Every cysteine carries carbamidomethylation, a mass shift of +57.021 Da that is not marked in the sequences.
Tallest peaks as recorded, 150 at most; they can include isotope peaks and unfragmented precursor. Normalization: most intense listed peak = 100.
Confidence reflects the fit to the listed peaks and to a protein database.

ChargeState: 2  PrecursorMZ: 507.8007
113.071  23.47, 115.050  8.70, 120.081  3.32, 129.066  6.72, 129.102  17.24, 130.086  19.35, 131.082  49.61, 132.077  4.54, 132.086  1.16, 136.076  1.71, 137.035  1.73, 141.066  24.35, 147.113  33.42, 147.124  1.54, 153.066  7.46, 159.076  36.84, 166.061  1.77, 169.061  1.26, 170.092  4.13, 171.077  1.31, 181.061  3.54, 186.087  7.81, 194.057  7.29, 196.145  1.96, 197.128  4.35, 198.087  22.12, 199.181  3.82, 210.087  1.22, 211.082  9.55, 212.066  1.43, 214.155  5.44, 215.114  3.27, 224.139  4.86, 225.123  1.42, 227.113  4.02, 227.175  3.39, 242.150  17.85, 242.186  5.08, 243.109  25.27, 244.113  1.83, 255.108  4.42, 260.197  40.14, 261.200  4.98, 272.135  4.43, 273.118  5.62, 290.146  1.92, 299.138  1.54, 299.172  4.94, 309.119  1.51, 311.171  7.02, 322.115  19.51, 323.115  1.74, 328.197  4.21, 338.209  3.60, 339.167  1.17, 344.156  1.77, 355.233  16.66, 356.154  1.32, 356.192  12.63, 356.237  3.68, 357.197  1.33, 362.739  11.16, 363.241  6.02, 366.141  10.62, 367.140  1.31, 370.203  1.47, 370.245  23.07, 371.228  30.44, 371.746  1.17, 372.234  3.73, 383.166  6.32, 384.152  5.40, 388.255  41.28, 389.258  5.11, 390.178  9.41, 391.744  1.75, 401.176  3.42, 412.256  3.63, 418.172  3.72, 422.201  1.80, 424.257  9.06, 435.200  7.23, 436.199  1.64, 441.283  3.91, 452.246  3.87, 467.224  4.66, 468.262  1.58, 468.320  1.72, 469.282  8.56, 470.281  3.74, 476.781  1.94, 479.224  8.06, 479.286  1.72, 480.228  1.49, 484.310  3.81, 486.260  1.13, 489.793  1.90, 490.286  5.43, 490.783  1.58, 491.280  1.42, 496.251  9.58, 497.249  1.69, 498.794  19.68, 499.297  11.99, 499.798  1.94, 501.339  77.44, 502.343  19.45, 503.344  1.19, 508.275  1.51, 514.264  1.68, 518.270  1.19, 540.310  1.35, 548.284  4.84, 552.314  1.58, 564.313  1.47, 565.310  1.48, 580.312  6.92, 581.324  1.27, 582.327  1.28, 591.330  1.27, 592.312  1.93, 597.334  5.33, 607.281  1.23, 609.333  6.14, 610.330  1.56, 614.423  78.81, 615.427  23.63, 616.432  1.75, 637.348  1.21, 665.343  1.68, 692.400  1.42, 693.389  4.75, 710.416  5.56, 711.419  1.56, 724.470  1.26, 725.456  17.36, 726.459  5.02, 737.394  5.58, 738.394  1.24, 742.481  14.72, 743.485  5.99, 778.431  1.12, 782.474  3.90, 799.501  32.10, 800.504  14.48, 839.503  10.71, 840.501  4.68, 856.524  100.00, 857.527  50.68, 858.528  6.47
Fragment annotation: 147.113: y1 +K; 260.197: y2 +L; 388.255: y3 +Q; 501.339: y4 +L; 614.423: y5 +L; 742.481: y6 +Q; 371.746: y6(2+); 799.501: y7 +G; 856.524: y8 +G; 479.286: y9(2+) +T; 159.076: b2 +GT; 273.118: b4 +GG; 401.176: b5 +Q; 514.264: b6 +L; 129.102: y1-H2O; 130.086: y1-NH3; 242.186: y2-H2O; 370.245: y3-H2O; 371.228: y3-NH3; 484.310: y4-NH3; 725.456: y6-NH3; 782.474: y7-NH3; 391.744: y7-NH3(2+); 839.503: y8-NH3; 141.066: b2-H2O; 198.087: b3-H2O; 255.108: b4-H2O; 383.166: b5-H2O; 384.152: b5-NH3; 496.251: b6-H2O; 609.333: b7-H2O; 737.394: b8-H2O; 131.082: a2; 498.794: prec-H2O(2+); 115.050: internal GG; 186.087: internal GQ; 199.181: internal LL-CO; 214.155: internal QL-CO; 227.175: internal LL; 242.150: internal QL; 243.109: internal GGQ; 299.172: internal GQL; 344.156: internal TGGQ; 355.233: internal QLL; 356.192: internal GGQL; 412.256: internal GQLL; 468.320: internal LLQL; 132.086: a2 M+1; 244.113: internal GGQ M+1; 261.200: y2 M+1; 356.237: internal QLL M+1; 357.197: internal GGQL M+1; 372.234: y3-NH3 M+1; 389.258: y3 M+1; 499.297: prec-H2O(2+) M+1; 499.798: prec-H2O(2+) M+2; 502.343: y4 M+1; 503.344: y4 M+2; 615.427: y5 M+1; 616.432: y5 M+2; 726.459: y6-NH3 M+1; 738.394: b8-H2O M+1; 743.485: y6 M+1; 800.504: y7 M+1; 840.501: y8-NH3 M+1; 857.527: y8 M+1; 858.528: y8 M+2
Potential peptides:
- GTGGQLLQLK - 0.99
Monoisotopic mass: 1013.5869 Da
Intensity explained: 77%
Protein match: Nucleoporin p58/p45 (NUP58, Q9BVL2)
Taxon: Homo sapiens
Precursor neutral mass: 1013.587 Da

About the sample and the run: Organism(s): Homo sapiens. Ion dissociation was performed by HCD.